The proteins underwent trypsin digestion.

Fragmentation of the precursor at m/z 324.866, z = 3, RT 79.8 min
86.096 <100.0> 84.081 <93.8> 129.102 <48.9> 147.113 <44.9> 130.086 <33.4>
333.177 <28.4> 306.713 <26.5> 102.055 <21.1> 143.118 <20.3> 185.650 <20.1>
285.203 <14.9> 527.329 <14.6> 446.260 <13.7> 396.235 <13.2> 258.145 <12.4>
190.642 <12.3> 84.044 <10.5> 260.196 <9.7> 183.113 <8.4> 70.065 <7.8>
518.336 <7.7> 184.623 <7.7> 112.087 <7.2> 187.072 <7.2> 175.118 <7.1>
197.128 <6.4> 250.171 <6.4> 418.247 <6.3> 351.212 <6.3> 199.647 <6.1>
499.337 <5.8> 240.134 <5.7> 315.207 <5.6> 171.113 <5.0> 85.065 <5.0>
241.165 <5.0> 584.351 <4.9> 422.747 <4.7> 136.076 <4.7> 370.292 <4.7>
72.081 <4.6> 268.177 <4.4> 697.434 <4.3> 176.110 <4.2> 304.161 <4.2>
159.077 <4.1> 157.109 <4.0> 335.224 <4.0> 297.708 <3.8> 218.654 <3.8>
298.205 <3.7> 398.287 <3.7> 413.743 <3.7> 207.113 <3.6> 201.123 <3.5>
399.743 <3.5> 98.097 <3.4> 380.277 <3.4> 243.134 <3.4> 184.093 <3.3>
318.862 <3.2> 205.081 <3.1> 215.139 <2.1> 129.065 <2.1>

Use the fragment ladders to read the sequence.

The precursor appears at m/z 324.866 with charge 3+; its neutral mass is 971.576 Da.

The y series is read from the C-terminus and starts from water plus a proton (19.018):
y1 147.113: +128.095 = K
y 333.177: +186.064 = perhaps W, or A + D, or E + G (order unknown)
y 446.260: +113.083 = L/I
From the final y ion to the full peptide (MH+): 526.32 = residues left unassigned

b-ion series, N-terminus onward, starting at 1.007 (a proton):
b2 285.203: +284.196 = perhaps K + R (order unknown)
b3 398.287: +113.084 = L/I
b4 527.329: +129.042 = E
b6 697.434: +170.105 = perhaps A + V, or G + L/I (order unknown)
Gap from the last b ion to MH+ - H2O: 257.14 = perhaps E + K, or R + T (order unknown)

Given the precursor mass, the b ion at 697.434 and the y ion at 333.177 break bonds that are 57.02 apart: G
Given the precursor mass, the b ion at 697.434 and the y ion at 147.113 break bonds that are 129.04 apart: E

Together the steps give [284.196 Da]LELGEK, with each open stretch written as its mass. Leu and Ile weigh the same, so both are written L.

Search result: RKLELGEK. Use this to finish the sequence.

284.196 Da is RK, whose residues add up to 284.196.
Peptide mass: 971.576 Da (calculated).

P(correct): 99%
Annotated peaks: 84.044 [immonium E-H2O], 84.081 [immonium K-NH3], 86.096 [immonium L/I], 102.055 [immonium E], 112.087 [immonium R-NH3], 129.102 [y1-H2O], 130.086 [y1-NH3], 143.118 [internal LG-CO], 147.113 [y1], 159.077 [internal GE-CO], 171.113 [internal LG], 187.072 [internal GE], 190.642 [b3-H2O++], 199.647 [b3++], 215.139 [internal LE-CO], 243.134 [internal LE], 258.145 [y2-H2O], 268.177 [b2-NH3], 285.203 [b2], 318.862 [precursor-H2O+++], 333.177 [y3], 370.292 [a3], 380.277 [b3-H2O], 398.287 [b3], 399.743 [y7-H2O++], 413.743 [b7++], 446.260 [y4], 499.337 [a4], 527.329 [b4], 697.434 [b6]